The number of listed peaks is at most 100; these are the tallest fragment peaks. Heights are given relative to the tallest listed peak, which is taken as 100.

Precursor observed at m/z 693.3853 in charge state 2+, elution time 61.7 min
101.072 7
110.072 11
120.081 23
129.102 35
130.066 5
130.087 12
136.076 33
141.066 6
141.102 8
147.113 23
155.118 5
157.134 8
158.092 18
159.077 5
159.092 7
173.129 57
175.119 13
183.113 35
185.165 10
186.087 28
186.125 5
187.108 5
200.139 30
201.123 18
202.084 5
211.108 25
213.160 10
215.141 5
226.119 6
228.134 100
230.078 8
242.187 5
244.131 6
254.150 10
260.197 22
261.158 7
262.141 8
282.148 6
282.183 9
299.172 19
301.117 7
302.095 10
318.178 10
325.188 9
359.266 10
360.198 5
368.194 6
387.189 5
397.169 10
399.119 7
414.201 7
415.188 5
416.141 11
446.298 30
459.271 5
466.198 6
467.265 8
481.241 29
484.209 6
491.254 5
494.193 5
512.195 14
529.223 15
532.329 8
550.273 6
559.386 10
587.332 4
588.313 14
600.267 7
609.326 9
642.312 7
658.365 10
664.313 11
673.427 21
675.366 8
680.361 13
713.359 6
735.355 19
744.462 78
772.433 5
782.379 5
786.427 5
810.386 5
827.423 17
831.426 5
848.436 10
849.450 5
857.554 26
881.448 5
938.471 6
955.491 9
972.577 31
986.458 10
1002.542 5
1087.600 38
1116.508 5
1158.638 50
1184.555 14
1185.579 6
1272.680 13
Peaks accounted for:
ion	m/z
y1	147.113
y2	260.197
y3	359.266
y4	446.298
y5	559.386
y6	673.427
y7	744.462
y8	857.554
y9	972.577
y10	1087.600
y11	1158.638
y12	1272.680
b2	228.134
b3	299.172
b4	414.201
b5	529.223
b6	642.312
y1-H2O	129.102
y1-NH3	130.087
y2-H2O	242.187
b2-NH3	211.108
b3-NH3	282.148
b4-NH3	397.169
b5-NH3	512.195
a2	200.139
int(NA-CO)	158.092
int(IS-CO)	173.129
int(IS-H2O)	183.113
int(VL-CO)	185.165
int(NA)	186.087
int(SV)	187.108
int(IS)	201.123
int(VL)	213.160
int(NAD)	301.117
int(NADD)	416.141
Proposed sequence: INADDIANISVLK [very strong]
Modified residues: none | Precursor neutral mass: 1384.756 Da | Order taken from the database: none

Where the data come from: The sample analysed here came from Maribacter sp. MAR_2009_72. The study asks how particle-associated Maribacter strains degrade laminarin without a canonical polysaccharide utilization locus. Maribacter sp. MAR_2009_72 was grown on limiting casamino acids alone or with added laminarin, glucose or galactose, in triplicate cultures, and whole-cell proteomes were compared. The sample: strain: MAR_2009_72 (DSM 29384); material: cells; medium: HaHa_100V with 0.3 g/L casamino acids; treatment: galactose; dose: 2 g/L; time: harvest at OD600 0.25. Digestion was done with trypsin. Instrument and fragmentation method: Q Exactive HF, HCD.